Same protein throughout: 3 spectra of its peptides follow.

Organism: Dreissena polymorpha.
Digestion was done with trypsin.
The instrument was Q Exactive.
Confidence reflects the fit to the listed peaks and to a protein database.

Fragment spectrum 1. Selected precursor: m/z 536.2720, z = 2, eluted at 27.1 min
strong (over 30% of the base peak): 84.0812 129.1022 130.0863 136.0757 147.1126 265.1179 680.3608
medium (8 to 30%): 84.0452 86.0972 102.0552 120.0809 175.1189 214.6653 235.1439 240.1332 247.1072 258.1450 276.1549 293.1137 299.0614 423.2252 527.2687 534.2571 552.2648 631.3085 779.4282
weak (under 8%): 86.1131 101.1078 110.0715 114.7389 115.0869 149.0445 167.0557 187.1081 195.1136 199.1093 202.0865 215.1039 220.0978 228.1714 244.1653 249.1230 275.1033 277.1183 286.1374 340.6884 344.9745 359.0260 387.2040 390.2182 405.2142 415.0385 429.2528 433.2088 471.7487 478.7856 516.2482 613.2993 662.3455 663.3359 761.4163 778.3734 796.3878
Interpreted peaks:
147.1126	y1+ +K
276.1549	y2+ +E
423.2252	y3+ +F
552.2648	y4+ +E
680.3608	y5+ +K
779.4282	y6+ +V
390.2182	y6++
471.7487	y7++ +Y
293.1137	b2+ +EY
796.3878	b6+
129.1022	y1-H2O+
130.0863	y1-NH3+
258.1450	y2-H2O+
405.2142	y3-H2O+
534.2571	y4-H2O+
662.3455	y5-H2O+
663.3359	y5-NH3+
761.4163	y6-H2O+
275.1033	b2-H2O+
631.3085	b5-H2O+
778.3734	b6-H2O+
102.0552	a1+
265.1179	a2+
527.2687	p-H2O++
228.1714	internal VK
249.1230	internal EF-CO
277.1183	internal EF
84.0452	imm. E-H2O
84.0812	imm. K-NH3
101.1078	imm. K
120.0809	imm. F
136.0757	imm. Y
Peptide: EYVKEFEK [secure]

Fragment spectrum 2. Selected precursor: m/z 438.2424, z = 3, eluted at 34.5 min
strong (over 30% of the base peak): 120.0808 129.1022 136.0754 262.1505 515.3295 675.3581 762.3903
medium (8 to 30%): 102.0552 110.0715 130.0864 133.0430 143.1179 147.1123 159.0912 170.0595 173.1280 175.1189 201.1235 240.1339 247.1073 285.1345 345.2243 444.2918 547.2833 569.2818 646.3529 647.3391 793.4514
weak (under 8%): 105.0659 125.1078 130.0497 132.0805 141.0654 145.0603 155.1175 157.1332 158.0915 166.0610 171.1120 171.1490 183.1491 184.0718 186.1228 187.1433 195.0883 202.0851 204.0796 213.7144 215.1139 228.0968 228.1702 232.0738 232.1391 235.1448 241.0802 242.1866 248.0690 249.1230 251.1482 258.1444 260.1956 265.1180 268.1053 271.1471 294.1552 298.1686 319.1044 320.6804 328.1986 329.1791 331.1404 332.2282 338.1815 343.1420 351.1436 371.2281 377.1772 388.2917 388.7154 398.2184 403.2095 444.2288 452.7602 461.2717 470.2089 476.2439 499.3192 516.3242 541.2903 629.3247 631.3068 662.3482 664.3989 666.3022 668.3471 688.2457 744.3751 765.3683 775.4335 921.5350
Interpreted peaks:
147.1123	y1+ +K
260.1956	y2+ +L
388.2917	y3+ +K
664.3989	y5+ +FE
921.5350	y7+ +KE
461.2717	y7++
129.1022	y1-H2O+
130.0864	y1-NH3+
242.1866	y2-H2O+
499.3192	y4-H2O+
775.4335	y6-H2O+
388.7154	y6-NH3++
452.7602	y7-NH3++
631.3068	b5-H2O+
102.0552	a1+
265.1180	a2+
371.2281	internal EKL
120.0808	imm. F
136.0754	imm. Y
Peptide: EYVKEFEKLK [secure]
Probably mixed in: LSC(cam)AVIGR (2+, m/z 438.24): y1+ 175.1189, b2+ 201.1235, y2+ 232.1391, y3+ 345.2243, y4+ 444.2918, y5+ 515.3295, y6+ 675.3581, y7+ 762.3903

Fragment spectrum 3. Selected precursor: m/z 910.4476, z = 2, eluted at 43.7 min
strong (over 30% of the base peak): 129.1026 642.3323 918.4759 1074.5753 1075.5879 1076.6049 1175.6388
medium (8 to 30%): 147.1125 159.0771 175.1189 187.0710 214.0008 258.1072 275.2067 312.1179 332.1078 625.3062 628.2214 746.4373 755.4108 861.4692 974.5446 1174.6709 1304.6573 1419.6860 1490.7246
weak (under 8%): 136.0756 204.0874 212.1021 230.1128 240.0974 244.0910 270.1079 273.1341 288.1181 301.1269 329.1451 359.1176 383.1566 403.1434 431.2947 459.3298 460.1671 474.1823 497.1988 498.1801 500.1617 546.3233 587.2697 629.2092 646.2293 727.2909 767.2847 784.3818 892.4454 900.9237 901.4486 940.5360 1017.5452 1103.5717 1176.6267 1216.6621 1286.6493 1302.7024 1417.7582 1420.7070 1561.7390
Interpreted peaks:
147.1125	y1+ +K
275.2067	y2+ +K
459.3298	y4+ +AI
746.4373	y7+ +SAE
861.4692	y8+ +D
974.5446	y9+ +I
1075.5879	y10+ +T
1174.6709	y11+ +V
1302.7024	y12+ +Q
1417.7582	y13+ +D
187.0710	b2+ +DA
288.1181	b3+ +T
403.1434	b4+ +D
646.2293	b6+ +DQ
129.1026	y1-H2O+
270.1079	b3-H2O+
500.1617	b5-H2O+
628.2214	b6-H2O+
629.2092	b6-NH3+
727.2909	b7-H2O+
159.0771	a2+
901.4486	p-H2O++
332.1078	internal TDD
359.1176	internal DDQ
460.1671	internal TDDQ
Peptide: DATDDQVTIDSAEAIKK [secure]

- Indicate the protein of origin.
  Isocitrate dehydrogenase [NADP] (DPMN_020982, A0A9D4NM55).

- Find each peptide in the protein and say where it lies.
  DATDDQVTIDSAEAIKK (88-104), EYVKEFEK (271-278), EYVKEFEKLK (271-280).

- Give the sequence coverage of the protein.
  27/448 residues (6%).